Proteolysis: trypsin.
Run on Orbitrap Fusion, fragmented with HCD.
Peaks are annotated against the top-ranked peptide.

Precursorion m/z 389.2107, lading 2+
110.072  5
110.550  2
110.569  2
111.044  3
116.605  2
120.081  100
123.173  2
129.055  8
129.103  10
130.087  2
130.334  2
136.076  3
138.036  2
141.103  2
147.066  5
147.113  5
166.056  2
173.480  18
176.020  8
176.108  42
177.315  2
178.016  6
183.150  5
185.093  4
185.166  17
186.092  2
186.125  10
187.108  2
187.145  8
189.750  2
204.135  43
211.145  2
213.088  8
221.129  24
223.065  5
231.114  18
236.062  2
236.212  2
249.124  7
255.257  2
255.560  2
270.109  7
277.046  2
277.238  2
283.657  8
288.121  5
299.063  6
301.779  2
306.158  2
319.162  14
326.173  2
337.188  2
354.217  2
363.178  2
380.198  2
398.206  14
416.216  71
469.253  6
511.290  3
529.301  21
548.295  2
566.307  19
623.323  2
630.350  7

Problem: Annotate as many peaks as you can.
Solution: y1 147.113; y2 204.135; y3 319.162; y4 416.216; y5 529.301; y6 630.350; b2 249.124; y1-H2O 129.103; y1-NH3 130.087; y2-H2O 186.125; y2-NH3 187.108; y4-H2O 398.206; y5-H2O 511.290; b2-H2O 231.114; a2 221.129; int. LP-CO 183.150; int. PD-CO 185.093; int. LP 211.145; int. PD 213.088; int. PDG 270.109; int. LPD 326.173; immonium F 120.081

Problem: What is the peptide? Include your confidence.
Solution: FTLPDGK
Estimated probability: 99%
Runners-up: none